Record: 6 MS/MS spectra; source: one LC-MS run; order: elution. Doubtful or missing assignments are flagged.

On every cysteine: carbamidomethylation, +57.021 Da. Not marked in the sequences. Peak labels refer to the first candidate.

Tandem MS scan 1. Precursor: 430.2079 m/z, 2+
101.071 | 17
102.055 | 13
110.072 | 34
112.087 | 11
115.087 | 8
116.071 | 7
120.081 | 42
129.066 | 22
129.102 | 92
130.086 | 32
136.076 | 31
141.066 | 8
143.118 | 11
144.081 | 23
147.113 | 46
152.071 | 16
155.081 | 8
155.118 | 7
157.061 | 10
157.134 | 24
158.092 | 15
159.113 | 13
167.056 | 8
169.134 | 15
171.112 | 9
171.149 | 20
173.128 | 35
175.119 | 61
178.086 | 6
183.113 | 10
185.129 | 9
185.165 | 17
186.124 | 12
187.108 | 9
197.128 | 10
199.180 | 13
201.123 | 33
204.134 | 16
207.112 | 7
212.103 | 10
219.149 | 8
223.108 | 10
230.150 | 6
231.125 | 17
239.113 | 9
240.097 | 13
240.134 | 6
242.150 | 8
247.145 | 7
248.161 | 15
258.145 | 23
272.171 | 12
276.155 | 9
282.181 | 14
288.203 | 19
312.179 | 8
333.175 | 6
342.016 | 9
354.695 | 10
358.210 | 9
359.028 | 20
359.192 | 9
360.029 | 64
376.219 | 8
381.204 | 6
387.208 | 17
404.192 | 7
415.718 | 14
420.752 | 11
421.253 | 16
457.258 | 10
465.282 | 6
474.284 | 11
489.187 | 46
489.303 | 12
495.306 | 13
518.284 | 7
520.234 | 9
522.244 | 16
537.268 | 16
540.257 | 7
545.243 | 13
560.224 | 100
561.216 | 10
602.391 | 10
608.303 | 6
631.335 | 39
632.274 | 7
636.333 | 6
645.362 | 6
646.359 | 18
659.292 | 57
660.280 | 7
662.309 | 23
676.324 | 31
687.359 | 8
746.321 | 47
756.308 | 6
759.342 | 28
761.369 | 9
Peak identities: nothing assigned
Top candidate: unknown

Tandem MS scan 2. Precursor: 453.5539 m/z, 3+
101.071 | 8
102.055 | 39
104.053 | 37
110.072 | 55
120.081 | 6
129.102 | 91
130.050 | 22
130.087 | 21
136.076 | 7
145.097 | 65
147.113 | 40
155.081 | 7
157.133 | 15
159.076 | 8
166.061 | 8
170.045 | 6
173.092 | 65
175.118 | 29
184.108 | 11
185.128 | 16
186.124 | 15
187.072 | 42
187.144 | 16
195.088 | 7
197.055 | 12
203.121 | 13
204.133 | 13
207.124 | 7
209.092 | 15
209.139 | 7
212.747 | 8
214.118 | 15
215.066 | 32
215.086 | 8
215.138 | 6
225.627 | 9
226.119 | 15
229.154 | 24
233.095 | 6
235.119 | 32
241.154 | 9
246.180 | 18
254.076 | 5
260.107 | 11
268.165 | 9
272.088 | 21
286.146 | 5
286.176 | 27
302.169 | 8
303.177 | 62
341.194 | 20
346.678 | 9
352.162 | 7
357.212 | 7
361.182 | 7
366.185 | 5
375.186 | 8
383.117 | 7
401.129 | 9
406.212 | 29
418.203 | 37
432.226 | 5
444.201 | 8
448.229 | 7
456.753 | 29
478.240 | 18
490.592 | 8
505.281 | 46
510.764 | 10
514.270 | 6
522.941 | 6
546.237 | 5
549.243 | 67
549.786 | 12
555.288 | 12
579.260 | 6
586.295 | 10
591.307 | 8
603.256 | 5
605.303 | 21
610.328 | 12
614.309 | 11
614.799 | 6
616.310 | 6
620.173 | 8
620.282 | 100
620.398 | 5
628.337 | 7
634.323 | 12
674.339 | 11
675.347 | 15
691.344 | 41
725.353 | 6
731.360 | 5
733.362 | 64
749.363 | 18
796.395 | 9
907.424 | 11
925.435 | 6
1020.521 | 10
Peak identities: nothing assigned
Top candidate: no confident match

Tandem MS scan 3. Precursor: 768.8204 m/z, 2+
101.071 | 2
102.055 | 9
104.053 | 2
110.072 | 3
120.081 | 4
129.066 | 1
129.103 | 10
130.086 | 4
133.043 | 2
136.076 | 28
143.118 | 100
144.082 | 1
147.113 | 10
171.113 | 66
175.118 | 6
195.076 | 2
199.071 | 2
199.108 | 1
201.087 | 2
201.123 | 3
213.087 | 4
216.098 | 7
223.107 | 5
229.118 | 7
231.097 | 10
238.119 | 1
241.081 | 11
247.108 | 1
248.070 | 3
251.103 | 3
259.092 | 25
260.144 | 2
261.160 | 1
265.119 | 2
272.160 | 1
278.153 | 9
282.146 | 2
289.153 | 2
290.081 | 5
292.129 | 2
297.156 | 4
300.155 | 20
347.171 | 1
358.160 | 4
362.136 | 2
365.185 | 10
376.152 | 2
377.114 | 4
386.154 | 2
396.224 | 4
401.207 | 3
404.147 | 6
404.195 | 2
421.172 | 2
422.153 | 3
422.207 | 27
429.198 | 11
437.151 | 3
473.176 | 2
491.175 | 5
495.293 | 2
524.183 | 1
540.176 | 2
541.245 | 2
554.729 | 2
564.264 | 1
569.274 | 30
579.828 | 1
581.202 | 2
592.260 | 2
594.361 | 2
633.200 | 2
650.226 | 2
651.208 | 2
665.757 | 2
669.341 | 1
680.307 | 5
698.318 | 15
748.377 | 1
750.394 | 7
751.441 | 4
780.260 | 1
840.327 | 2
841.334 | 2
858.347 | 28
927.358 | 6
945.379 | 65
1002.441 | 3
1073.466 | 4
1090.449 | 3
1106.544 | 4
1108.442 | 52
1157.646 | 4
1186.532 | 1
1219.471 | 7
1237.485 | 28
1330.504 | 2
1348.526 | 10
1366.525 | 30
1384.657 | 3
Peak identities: nothing assigned
Top candidate: no confident match

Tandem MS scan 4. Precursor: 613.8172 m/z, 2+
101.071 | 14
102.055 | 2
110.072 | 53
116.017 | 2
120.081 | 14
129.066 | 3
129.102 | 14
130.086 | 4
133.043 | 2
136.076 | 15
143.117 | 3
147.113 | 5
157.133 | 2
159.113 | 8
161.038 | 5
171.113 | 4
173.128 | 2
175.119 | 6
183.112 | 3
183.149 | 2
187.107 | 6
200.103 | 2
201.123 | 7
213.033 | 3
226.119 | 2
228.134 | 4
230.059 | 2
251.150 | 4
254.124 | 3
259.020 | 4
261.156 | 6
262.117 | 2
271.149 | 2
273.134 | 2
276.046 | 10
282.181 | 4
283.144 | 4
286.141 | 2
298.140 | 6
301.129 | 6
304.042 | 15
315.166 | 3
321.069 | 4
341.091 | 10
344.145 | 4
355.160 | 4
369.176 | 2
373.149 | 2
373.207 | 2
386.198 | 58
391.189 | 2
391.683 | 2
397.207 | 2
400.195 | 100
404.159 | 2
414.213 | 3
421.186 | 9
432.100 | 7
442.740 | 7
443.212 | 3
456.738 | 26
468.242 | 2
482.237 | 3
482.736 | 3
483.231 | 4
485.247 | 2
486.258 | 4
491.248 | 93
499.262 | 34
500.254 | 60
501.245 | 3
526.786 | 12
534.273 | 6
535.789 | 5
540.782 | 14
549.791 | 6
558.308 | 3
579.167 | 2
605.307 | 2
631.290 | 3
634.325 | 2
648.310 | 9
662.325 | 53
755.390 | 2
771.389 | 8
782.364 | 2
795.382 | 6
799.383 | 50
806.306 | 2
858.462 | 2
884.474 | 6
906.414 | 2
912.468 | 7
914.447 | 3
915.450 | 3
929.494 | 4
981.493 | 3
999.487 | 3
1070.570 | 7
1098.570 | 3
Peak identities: nothing assigned
Top candidate: not identified

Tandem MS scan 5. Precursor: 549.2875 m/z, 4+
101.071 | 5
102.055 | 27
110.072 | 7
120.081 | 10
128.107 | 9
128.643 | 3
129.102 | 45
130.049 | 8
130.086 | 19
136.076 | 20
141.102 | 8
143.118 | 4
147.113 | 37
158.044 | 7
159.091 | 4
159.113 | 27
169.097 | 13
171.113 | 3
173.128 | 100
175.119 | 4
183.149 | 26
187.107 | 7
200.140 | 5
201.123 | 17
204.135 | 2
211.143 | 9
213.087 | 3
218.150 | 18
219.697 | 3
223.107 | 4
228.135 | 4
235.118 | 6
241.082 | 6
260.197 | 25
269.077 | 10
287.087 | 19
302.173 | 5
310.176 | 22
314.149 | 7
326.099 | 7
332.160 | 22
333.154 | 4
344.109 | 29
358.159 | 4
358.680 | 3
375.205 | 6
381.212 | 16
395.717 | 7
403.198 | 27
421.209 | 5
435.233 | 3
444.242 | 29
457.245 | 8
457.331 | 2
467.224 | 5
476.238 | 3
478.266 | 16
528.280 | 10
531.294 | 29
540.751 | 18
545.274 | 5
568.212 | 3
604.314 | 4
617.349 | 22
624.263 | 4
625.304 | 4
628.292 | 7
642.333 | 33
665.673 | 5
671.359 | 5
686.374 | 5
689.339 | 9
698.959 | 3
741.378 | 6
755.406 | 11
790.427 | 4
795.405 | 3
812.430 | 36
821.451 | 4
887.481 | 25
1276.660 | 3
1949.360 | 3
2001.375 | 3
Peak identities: nothing assigned
Top candidate: unknown

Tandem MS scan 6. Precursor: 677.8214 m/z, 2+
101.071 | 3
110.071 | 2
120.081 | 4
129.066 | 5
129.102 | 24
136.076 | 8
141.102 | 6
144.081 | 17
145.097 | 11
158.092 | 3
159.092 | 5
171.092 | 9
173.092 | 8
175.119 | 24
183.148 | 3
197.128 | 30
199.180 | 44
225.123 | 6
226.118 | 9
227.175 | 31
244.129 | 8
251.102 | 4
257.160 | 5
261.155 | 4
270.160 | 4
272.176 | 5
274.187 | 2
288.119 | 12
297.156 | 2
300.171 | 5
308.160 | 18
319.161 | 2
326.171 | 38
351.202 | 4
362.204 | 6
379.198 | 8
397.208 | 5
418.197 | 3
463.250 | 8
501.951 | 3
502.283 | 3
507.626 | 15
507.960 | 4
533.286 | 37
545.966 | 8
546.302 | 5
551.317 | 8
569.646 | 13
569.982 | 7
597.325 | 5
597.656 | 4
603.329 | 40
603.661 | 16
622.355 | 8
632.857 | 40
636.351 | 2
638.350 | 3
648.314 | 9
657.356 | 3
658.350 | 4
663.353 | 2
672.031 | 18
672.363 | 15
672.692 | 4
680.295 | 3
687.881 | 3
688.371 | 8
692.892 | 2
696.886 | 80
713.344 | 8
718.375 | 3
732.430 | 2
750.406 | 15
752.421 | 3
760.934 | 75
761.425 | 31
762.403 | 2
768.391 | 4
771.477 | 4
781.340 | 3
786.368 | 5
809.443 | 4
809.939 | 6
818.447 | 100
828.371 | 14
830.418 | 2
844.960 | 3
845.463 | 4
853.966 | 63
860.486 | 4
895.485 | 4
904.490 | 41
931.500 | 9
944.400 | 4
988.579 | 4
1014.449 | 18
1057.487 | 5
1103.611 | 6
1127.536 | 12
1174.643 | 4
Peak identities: nothing assigned
Top candidate: unidentified

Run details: Source species: Mus musculus. Conditions of this sample: genotype: wild type; material: heart; extract: integral membrane fraction (carbonate-extracted); time: adult. enzyme=trypsin.